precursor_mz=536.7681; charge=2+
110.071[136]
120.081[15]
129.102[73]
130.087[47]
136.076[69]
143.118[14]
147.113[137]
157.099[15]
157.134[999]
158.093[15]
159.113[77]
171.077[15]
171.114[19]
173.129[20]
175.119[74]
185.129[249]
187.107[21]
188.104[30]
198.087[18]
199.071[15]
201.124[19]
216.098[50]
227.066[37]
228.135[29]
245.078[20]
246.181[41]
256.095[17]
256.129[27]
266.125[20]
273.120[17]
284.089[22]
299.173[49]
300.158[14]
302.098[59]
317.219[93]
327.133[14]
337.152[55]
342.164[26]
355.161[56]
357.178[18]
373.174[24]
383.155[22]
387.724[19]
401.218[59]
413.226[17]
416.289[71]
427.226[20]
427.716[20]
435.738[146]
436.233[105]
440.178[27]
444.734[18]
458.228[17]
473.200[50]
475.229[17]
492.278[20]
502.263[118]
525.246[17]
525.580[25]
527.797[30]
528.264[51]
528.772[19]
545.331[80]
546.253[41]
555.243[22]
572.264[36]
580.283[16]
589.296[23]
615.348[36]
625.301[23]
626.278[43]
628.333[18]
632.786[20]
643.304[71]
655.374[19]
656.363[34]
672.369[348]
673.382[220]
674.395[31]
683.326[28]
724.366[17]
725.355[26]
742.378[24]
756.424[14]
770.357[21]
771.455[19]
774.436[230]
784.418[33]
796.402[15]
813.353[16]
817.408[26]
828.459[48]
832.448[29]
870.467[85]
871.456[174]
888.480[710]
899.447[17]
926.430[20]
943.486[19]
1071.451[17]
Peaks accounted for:
  175.12 y1
  401.22 y3
  502.26 y4
  615.35 y5
  672.37 y6
  828.46 y8
  943.49 y9
  245.08 b2
  302.10 b3
  158.09 y1-17
  299.17 y5-18(2+)
  227.07 b2-18
  284.09 b3-18
  383.16 b4-18
  440.18 b5-18
Peptide call: EN(+0.98)GVGITPER
Probability correct: 99%
Also possible: nothing close
Chemical formula: C44H73N13O18; Calculated monoisotopic mass: 1071.5197 Da; Precursor mass error: +1.9 ppm; Cleavages seen: 8 of 9; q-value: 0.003; Protein: Microtubule-associated protein (Map4, A0A0G2JFH2); Protein positions: 854-863; Observed mass: 1071.522 Da; Order taken from the database: P8-E9

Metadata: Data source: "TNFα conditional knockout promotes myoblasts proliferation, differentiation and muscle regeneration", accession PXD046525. Species: Mus musculus. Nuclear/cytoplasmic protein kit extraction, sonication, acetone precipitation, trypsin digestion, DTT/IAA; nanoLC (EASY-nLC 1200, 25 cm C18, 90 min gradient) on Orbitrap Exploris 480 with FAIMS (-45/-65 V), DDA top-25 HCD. Recorded for this sample: material: primary myoblasts; genotype: floxed control (Tnf flox); time: 2 days differentiation; extract: nuclear protein fraction. The digestion used trypsin. Spectra were recorded on Orbitrap Exploris 480 using HCD fragmentation.